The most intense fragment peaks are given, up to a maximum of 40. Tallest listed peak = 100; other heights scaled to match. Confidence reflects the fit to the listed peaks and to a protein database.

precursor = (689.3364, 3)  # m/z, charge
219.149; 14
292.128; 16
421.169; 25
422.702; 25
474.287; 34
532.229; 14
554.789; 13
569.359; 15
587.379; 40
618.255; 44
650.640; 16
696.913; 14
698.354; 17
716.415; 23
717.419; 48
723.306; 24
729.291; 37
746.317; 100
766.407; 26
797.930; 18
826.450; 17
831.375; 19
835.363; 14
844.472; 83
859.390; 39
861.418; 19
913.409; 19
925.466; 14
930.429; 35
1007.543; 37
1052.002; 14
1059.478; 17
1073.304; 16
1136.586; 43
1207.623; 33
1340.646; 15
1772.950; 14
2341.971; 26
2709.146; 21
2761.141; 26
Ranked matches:
- DVM(ox)QQQLAEYQELLDVK	confident
Molecular formula: C89H144N22O32S; Error: -7.9 ppm; Intensity explained: 59%; Bond coverage: 9 of 16; Protein's organism: Homo sapiens
Peak labels: 474.287 is y4; 587.379 is y5; 716.415 is y6; 844.472 is y7; 1007.543 is y8; 1136.586 is y9; 1207.623 is y10; 618.255 is b5; 746.317 is b6; 859.390 is b7; 930.429 is b8; 1059.478 is b9; 569.359 is y5-H2O; 729.291 is b6-NH3; 913.409 is b8-NH3; 292.128 is int(YQ); 421.169 is int(EYQ)

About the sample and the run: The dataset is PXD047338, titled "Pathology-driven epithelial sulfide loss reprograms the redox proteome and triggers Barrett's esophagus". In terms of species, the sample is from Homo sapiens. The sample: material: esophageal biopsy. The peptides come from proteins digested with trypsin. MS instrument: timsTOF Pro 2.